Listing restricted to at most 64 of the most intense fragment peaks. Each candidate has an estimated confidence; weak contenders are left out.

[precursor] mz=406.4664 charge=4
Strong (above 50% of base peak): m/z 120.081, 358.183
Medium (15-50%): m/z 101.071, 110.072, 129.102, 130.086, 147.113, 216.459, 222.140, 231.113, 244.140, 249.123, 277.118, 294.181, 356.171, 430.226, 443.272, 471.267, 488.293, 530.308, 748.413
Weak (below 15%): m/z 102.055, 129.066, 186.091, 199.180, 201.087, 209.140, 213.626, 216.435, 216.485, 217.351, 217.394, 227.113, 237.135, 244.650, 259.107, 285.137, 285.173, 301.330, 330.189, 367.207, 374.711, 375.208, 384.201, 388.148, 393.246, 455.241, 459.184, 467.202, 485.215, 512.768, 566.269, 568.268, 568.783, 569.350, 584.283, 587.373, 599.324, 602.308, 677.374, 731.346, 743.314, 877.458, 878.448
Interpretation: SRNIQFEAFHVFK
Assignment confidence: 0.99
Next best: none
Mods: none | Molecular formula: C76H111N21O19 | Intensity explained: 68% | Neutral mass: 1621.836 Da | Residues whose order the peaks leave open: S1-R2
Interpreted peaks:
120.081 F immonium
358.183 b3+
471.267 b4+
249.123 internal FE-CO
748.413 y6+
147.113 y1+
443.272 a4+
110.072 H immonium
244.140 b2+
356.171 internal AFH
129.102 y1-H2O+
430.226 y7-H2O++
530.308 y4+
294.181 y2+
277.118 internal FE
130.086 y1-NH3+
101.071 Q immonium
677.374 y5+
330.189 a3+
227.113 b2-NH3+
455.241 internal AFHV
393.246 y3+
237.135 internal HV
599.324 b5+
877.458 y7+
102.055 E immonium
384.201 internal FHV
374.711 y6++
259.107 internal FE-H2O
209.140 internal HV-CO
485.215 internal EAFH
512.768 y8++
201.087 internal EA

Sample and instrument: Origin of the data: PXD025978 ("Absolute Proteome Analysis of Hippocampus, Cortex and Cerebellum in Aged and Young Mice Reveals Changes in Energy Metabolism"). organism=Mus musculus. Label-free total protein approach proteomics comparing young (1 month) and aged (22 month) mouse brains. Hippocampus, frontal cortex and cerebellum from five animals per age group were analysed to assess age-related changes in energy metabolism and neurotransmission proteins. Digest: trypsin. The spectra come from Q Exactive HF, and fragmentation was by HCD.